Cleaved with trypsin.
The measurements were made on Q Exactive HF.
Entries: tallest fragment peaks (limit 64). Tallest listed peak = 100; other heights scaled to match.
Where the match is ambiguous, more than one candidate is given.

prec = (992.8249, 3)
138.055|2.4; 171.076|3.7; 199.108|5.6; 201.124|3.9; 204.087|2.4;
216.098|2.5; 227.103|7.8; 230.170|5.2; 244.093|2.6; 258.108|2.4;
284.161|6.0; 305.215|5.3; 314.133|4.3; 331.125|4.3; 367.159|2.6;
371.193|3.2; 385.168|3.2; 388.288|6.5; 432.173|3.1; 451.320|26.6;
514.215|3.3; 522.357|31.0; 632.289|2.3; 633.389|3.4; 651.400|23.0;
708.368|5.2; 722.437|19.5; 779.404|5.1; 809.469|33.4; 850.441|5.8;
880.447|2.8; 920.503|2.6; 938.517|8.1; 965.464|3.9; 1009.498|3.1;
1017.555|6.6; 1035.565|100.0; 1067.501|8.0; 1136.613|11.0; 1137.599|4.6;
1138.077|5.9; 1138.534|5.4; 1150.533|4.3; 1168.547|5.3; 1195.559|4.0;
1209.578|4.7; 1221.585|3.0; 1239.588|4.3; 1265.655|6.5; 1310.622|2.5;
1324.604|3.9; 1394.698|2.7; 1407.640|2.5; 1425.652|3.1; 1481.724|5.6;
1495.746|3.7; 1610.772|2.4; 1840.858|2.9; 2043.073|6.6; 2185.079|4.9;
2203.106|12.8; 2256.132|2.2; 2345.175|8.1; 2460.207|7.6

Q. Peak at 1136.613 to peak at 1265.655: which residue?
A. The gap amounts to 129.042; the matching residue is glutamate (E) at residue mass 129.043.

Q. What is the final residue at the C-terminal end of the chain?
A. Lysine, symbol K.

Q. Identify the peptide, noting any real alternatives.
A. LSTSQDAAC[+57.0215]K[+304.2071]DTEETPESAEAK[+304.2071] (confidence 99%)

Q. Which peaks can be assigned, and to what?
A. 451.320 (y1), 522.357 (y2), 651.400 (y3), 722.437 (y4), 809.469 (y5), 938.517 (y6), 1035.565 (y7), 1136.613 (y8), 1265.655 (y9), 1394.698 (y10), 1495.746 (y11), 1610.772 (y12), 2043.073 (y13), 2203.106 (y14), 2345.175 (y16), 2460.207 (y17), 201.124 (b2), 632.289 (b6), 1481.724 (b11), 1840.858 (b14), 633.389 (y3-18), 920.503 (y6-18), 1017.555 (y7-18), 2185.079 (y14-18), 2256.132 (y15-18), 284.161 (b3-18), 371.193 (b4-18), 199.108 (int. TP), 216.098 (int. SQ), 227.103 (int. PE), 244.093 (int. QD), 258.108 (int. DAA), 314.133 (int. PES), 331.125 (int. SQD), 432.173 (int. TSQD), 514.215 (int. PESAE), 708.368 (int. C[+57.0215]K[+304.2071]D), 779.404 (int. AC[+57.0215]K[+304.2071]D), 305.215 (intact tag)

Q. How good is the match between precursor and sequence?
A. The computed m/z is 992.8248; the error is therefore +0.1 ppm.

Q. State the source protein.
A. Protein phosphatase 6, regulatory subunit 3 (Ppp6r3, A0ABK0LZ23), residues 828 to 849; the same sequence is also encoded elsewhere (other genes: 1).